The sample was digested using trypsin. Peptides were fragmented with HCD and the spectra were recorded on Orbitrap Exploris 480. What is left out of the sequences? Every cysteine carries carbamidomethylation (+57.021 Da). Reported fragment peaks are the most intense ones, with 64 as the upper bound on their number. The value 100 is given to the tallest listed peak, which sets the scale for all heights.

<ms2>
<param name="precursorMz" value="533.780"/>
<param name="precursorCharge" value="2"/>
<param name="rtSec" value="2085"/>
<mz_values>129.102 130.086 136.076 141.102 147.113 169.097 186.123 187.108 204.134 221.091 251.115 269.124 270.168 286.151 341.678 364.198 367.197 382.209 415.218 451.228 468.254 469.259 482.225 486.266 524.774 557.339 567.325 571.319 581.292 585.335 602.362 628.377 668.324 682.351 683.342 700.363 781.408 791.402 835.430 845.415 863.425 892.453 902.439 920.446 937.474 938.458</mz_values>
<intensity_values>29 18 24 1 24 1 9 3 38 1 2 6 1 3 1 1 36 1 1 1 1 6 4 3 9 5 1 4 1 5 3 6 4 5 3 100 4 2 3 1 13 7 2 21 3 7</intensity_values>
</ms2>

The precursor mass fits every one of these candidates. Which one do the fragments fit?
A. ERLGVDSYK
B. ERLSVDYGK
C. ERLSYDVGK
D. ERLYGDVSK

(B)

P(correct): 0.99
Fragment annotation: 700.363 (b6), 204.134 (y2), 367.197 (y3), 129.102 (y1-H2O), 136.076 (immonium Y), 147.113 (y1), 920.446 (b8), 130.086 (y1-NH3), 863.425 (b7), 186.123 (y2-H2O), 524.774 (parent-H2O²⁺), 892.453 (a8), 469.259 (y8²⁺), 269.124 (b2-NH3), 682.351 (b6-H2O), 557.339 (a5), 585.335 (b5), 482.225 (y4), 781.408 (y7), 668.324 (y6), 286.151 (b2), 187.108 (y2-NH3), 835.430 (a7), 486.266 (b4), 683.342 (b6-NH3), 902.439 (b8-H2O), 382.209 (b3-NH3), 221.091 (internal-YG), 581.292 (y5), 567.325 (b5-H2O), 341.678 (b6-H2O²⁺), 845.415 (b7-H2O), 415.218 (internal-LSVD), 468.254 (b4-H2O)